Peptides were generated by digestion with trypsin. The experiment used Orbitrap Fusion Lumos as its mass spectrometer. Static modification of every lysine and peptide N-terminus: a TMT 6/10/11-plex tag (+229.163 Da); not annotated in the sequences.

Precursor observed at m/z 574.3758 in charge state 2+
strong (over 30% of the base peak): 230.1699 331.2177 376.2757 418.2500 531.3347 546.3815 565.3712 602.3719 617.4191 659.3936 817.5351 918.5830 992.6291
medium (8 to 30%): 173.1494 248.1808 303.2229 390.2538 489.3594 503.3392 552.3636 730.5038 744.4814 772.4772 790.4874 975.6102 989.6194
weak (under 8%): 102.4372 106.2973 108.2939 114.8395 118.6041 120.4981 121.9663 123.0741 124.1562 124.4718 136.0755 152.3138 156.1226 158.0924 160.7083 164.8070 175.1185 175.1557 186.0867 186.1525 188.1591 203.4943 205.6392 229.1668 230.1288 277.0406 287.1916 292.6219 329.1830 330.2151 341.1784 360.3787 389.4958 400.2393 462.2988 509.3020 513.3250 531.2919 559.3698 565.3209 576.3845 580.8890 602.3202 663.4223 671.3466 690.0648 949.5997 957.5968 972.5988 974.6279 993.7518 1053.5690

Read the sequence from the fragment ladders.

The neutral mass of the precursor (m/z 574.3758, 2+) is 1146.737 Da.

y series (read from the C-terminus; start 19.018, water plus a proton):
y1 376.2757: +357.2579 = K(+229.16)
y2 489.3594: +113.0837 = L/I
y3 546.3815: +57.0221 = G
y4 617.4191: +71.0376 = A
y5 730.5038: +113.0847 = L/I
y6 817.5351: +87.0313 = S
End of the y ladder to MH+: 330.21 = T with the terminal +229.16

b series, N-terminal residue first, counted from a proton (1.007):
b1 331.2177: +330.2104 = T with the terminal +229.16
b2 418.2500: +87.0323 = S
b3 531.3347: +113.0847 = L/I
b4 602.3719: +71.0372 = A
b5 659.3936: +57.0217 = G
b6 772.4772: +113.0836 = L/I
Last b ion to whole peptide (MH+, less water): 357.26 = K(+229.16)

Answer: the peptide is TSLAGLK, with calculated mass 1146.738 Da. Caveat: nothing in these steps tells L from I.

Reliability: near certain
Peak assignments: y1 +K 376.2757, y2 +L 489.3594, y3 +G 546.3815, y4 +A 617.4191, y5 +L 730.5038, y6 +S 817.5351, b1 +T 331.2177, b2 +S 418.2500, b3 +L 531.3347, b4 +A 602.3719, b5 +G 659.3936, b6 +L 772.4772, b2-H2O 400.2393, b3-H2O 513.3250, a1 303.2229, a2 390.2538, a3 503.3392, a6 744.4814, parent-H2O 2+ 565.3712, internal SLAG 329.1830, whole tag 230.1699